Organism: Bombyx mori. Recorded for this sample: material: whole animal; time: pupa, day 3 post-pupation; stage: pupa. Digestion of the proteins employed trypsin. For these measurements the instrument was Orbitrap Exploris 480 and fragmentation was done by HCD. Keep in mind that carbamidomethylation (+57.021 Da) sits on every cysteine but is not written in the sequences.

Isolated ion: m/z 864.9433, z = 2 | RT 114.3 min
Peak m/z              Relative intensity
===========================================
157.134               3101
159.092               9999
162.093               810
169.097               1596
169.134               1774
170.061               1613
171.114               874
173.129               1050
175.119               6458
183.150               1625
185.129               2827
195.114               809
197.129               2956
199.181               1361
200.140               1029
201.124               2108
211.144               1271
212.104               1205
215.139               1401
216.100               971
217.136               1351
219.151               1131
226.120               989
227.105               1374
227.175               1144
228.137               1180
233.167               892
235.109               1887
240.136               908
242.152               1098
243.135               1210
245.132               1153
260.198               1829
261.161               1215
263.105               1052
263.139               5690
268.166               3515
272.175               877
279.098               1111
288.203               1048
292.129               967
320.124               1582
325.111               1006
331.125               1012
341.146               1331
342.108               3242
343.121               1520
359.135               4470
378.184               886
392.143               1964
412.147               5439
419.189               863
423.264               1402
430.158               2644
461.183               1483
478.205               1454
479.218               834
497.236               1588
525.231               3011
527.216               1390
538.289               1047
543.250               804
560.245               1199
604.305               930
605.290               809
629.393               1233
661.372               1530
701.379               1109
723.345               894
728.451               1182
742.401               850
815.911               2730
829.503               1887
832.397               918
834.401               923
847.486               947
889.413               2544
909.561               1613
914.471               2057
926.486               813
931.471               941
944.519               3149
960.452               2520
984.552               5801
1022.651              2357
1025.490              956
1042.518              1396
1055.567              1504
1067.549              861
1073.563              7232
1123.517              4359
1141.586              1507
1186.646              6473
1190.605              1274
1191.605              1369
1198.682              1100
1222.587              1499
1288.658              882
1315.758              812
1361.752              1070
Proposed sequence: (-17.03)-QSSGSIIEDTVNNLIR
Est. probability: 99%
PTMs: cyclisation to pyroglutamate on the N-terminus
Elemental formula: C72H121N21O28
Monoisotopic mass: 1727.8690 Da
Mass error: +1.8 ppm
Cleavages seen: 9 of 15
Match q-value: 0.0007
Precursor neutral mass: 1727.872 Da
Assigned peaks: 175.119 = y1+; 288.203 = y2+; 325.111 = b4-H2O+; 343.121 = b4+; 412.147 = b5-H2O+; 430.158 = b5+; 525.231 = b6-H2O+; 543.250 = b6+; 728.451 = y6+; 829.503 = y7+; 944.519 = y8+; 1055.567 = y9-H2O+; 1073.563 = y9+; 1186.646 = y10+